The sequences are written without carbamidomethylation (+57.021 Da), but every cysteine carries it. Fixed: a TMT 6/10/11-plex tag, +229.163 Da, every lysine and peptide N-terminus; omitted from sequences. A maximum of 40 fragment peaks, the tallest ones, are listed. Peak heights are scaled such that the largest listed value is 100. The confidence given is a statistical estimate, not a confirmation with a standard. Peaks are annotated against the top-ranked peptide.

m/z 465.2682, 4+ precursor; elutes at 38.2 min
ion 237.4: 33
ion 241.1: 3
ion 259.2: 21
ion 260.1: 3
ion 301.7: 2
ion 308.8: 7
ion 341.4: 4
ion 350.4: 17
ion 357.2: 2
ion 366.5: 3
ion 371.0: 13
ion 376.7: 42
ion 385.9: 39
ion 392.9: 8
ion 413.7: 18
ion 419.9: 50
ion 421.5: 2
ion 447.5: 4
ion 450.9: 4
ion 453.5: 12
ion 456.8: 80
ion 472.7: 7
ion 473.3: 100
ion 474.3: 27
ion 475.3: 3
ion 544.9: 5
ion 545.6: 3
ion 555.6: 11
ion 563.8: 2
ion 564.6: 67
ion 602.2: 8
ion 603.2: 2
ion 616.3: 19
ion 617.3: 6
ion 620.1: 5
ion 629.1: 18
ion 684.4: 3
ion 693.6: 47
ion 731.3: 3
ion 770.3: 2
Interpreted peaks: y2^2 237.4, b5^2 350.4, b6-18^2 376.7, b6^2 385.9, y7^3 419.9, y2 473.3, y2 iso1 474.3, y5^2 544.9, b7^2 564.6, y3 or b4 602.2, y7^2 or b8^2 629.1, b9^2 693.6, y4 731.3, b6 770.3
Leading candidate: AEDGPAKEEPK (high, 99%)
Mods: only the fixed ones; Theoretical neutral mass: 1857.0452 Da; Mass error: -0.8 ppm; Intensity explained: 65%; Bonds covered: 5 of 10; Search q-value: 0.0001; Protein match: Neuromodulin (Gap43, P06837); Protein positions: 147-157; Protein's organism: Mus musculus; Observed mass: 1857.044 Da; Order not fixed by the main ion series: A1-G4, P10-K11

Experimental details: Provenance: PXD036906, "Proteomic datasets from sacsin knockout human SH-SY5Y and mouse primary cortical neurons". The origin of the sample is Mus musculus. The proteins were cleaved with trypsin. Fragmentation type: CID. The fragment scans are low resolution (about ±0.5 m/z).